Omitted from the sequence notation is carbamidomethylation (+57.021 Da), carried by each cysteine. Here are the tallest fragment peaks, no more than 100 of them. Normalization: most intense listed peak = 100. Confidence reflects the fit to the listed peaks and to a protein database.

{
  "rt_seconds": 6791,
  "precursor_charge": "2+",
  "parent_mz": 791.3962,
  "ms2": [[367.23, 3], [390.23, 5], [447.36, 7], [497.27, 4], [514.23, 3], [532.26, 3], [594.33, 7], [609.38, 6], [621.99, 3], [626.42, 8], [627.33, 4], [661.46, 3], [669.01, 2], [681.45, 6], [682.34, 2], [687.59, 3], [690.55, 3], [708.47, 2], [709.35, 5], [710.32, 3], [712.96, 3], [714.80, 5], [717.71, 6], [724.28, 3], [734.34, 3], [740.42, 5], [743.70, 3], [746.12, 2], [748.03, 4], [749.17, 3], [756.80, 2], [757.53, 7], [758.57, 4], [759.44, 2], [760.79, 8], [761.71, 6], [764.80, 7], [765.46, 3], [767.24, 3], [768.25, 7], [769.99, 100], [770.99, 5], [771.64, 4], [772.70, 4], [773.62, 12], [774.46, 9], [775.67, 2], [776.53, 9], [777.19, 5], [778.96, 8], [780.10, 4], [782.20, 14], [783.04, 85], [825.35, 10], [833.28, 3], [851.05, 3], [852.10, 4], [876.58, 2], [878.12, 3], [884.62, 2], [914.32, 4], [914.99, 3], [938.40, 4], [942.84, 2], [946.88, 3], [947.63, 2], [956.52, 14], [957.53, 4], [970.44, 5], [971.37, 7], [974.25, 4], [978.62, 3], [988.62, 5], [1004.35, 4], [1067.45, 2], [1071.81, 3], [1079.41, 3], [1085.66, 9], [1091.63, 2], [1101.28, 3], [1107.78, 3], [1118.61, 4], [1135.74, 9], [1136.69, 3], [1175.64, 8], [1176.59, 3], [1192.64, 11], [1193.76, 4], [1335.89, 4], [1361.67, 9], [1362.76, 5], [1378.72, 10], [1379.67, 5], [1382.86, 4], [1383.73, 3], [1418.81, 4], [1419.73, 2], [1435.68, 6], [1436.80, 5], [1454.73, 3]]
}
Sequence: (+43.01)-RLAIEMGSSFGWGK
How sure: fairly high
Competing matches: none close
PTMs: carbamylation on the N-terminus | Chemical formula: C70H108N20O20S | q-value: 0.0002 | From protein: Transketolase (tkt, P45694) | Measured neutral mass: 1580.778 Da
Ions assigned:
y3 390.23
y4 447.36
y5 594.33
y6 681.45
y8 825.35
y9 956.52
y10 1085.66
y13 1382.86
b4 497.27
b5 626.42
b6 757.53
b9 988.62
b10 1135.74
b11 1192.64
b12 1378.72
b13 1435.68
b3-NH3 367.23
b5-NH3 609.38
b6-NH3 740.42
b10-NH3 1118.61
b11-NH3 1175.64
b12-NH3 1361.67
b13-NH3 1418.81
precursor-H2O(2+) 782.20
b5 M+1 627.33
y6 M+1 682.34
b6 M+1 758.57
y9 M+1 957.53
b10 M+1 1136.69
b11-NH3 M+1 1176.59
b11 M+1 1193.76
b12-NH3 M+1 1362.76
b12 M+1 1379.67
y13 M+1 1383.73
b13-NH3 M+1 1419.73
b13 M+1 1436.80

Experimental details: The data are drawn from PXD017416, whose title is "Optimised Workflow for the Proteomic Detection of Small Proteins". Material from Bacillus subtilis subsp. subtilis str. 168 was analysed. Recorded for this sample: strain: 168 trp+; material: cells; extract: Lys-C digest; method: LTQ Orbitrap Elite, CID. The fragments were produced by CID. Expect fragment mass errors of up to 0.5 m/z.